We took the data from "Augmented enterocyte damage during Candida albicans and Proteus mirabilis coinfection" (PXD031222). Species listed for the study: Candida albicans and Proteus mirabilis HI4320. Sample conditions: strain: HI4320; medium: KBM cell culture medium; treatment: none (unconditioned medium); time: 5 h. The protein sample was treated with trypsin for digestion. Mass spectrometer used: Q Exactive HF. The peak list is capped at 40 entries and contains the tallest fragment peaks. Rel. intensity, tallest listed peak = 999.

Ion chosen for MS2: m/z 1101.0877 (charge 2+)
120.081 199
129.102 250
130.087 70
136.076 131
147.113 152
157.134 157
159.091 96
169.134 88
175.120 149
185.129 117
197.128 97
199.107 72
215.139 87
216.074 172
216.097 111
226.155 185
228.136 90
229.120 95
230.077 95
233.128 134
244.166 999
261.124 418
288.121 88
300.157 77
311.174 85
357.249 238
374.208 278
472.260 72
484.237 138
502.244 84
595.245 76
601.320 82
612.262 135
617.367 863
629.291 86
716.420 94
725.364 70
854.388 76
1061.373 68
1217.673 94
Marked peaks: [(147.113, "y1 +K"), (244.166, "y2 +P"), (357.249, "y3 +L"), (617.367, "y5 +PY"), (1217.673, "y11"), (185.129, "b2 +AL"), (300.157, "b3 +D"), (629.291, "b6 +NNT"), (129.102, "y1-H2O"), (130.087, "y1-NH3"), (226.155, "y2-H2O"), (612.262, "b6-NH3"), (854.388, "b8-NH3"), (157.134, "a2"), (169.134, "VP-CO internal"), (197.128, "VP internal"), (215.139, "TL internal"), (216.097, "NT internal"), (229.120, "LD internal"), (230.077, "DN internal"), (233.128, "PY-CO internal"), (261.124, "PY internal"), (288.121, "SEA internal"), (374.208, "PYL internal"), (136.076, "imm Y")]
Possible sequences:
1) ALDNNTLEITLSEAVPYLPK [fairly confident]
Error: -0.8 ppm; Share of listed intensity explained: 77%; Backbone bonds with an ion: 8 of 19; Protein: Periplasmic oligopeptide-binding protein OppA (oppA, B4EXB0); Order taken from the database: A1-L2, N4-T6, L7-I9, T10-V15, P16-Y17